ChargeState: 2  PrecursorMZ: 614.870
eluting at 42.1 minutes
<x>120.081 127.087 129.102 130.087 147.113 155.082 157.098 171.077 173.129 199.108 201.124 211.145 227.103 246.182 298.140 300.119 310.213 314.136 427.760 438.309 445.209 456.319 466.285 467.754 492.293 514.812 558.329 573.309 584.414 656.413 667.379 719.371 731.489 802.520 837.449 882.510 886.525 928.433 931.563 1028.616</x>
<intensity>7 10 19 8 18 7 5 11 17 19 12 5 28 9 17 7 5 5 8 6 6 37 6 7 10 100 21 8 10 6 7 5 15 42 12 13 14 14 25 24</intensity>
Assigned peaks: 147.113: y1; 246.182: y2; 456.319: y4; 584.414: y5; 731.489: y6; 802.520: y7; 931.563: y8; 466.285: y8^2; 1028.616: y9; 514.812: y9^2; 558.329: y10^2; 201.124: b2; 129.102: y1-H2O; 130.087: y1-NH3; 438.309: y4-H2O; 173.129: a2; 199.108: int(PE-CO); 211.145: int(PL); 227.103: int(PE); 298.140: int(PEA); 310.213: int(PLV); 314.136: int(SPE); 445.209: int(PEAF); 120.081: Imm-F
Assignment: ISPEAFKPLVK, probability 0.99
Modifications: none
Elemental formula: C59H97N13O15
Explained intensity: 76%
Bonds covered: 9 of 10
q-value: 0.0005
Protein: Decorin (Dcn, P28654)
Organism: Mus musculus
Neutral mass: 1227.725 Da
Stretches of unproven order: P8-L9

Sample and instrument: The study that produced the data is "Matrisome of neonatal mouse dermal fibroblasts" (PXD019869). In terms of species, the sample is from Mus musculus. The sample: material: extracellular matrix deposited by neonatal dermal fibroblasts; genotype: wild type; extract: decellularized matrix, urea solubilized, deglycosylated, Lys-C/trypsin digest. Protein cleavage by trypsin. Tandem mass spectra were obtained on LTQ Orbitrap Velos.